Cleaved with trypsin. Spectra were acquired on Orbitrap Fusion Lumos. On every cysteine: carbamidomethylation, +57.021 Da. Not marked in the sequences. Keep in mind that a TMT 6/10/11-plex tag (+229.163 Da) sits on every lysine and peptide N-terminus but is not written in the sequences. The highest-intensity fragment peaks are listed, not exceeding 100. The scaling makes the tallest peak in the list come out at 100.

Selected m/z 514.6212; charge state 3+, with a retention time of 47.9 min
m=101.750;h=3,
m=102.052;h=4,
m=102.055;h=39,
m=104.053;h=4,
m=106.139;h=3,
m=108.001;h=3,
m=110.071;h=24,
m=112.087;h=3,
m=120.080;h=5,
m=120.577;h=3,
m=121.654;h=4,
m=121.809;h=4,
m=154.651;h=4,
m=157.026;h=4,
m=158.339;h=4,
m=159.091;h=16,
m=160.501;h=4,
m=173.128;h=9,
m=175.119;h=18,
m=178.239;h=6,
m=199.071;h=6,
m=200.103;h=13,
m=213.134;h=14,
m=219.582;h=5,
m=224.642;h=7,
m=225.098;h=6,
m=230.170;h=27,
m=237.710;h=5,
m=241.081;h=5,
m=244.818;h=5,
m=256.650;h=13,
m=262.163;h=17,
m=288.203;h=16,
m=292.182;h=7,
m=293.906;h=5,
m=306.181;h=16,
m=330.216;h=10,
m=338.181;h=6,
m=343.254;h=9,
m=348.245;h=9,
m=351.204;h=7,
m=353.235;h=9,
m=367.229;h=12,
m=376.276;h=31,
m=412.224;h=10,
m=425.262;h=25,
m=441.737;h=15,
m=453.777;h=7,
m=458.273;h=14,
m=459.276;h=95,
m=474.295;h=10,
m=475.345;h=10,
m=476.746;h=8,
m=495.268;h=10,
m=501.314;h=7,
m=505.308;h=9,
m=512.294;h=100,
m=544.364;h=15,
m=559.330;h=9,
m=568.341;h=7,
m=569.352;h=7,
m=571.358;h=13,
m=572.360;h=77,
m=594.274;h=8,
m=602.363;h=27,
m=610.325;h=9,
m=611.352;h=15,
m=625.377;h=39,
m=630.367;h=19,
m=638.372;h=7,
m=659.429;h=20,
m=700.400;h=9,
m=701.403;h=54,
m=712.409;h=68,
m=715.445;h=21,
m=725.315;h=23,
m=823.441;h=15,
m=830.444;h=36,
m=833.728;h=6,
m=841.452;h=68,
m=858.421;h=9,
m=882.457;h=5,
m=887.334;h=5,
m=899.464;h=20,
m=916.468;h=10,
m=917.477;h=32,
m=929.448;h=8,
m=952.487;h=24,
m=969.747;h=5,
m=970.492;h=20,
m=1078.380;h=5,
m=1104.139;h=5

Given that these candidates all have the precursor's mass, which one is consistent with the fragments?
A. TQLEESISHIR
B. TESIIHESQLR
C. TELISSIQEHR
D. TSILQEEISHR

Answer: A
A count of matched b and y ions gives 15 for A, 3 for B, 1 for C and 3 for D.

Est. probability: 0.99
Annotated peaks:
- 512.294: y4
- 459.276: b2
- 572.360: b3
- 712.409: y6
- 841.452: y7
- 701.403: b4
- 625.377: y5
- 102.055: imm. E
- 830.444: b5
- 917.477: b6
- 230.170: whole tag
- 425.262: y3
- 110.071: imm. H
- 952.487: y8-H2O
- 899.464: b6-H2O
- 970.492: y8
- 175.119: y1
- 288.203: y2
- 823.441: y7-H2O
- 544.364: a3
- 213.134: y3++
- 256.650: y4++
- 412.224: y7-H2O++
- 495.268: y4-NH3
- 476.746: y8-H2O++
- 338.181: int. ISH
- 225.098: int. SH
- 112.087: imm. R-NH3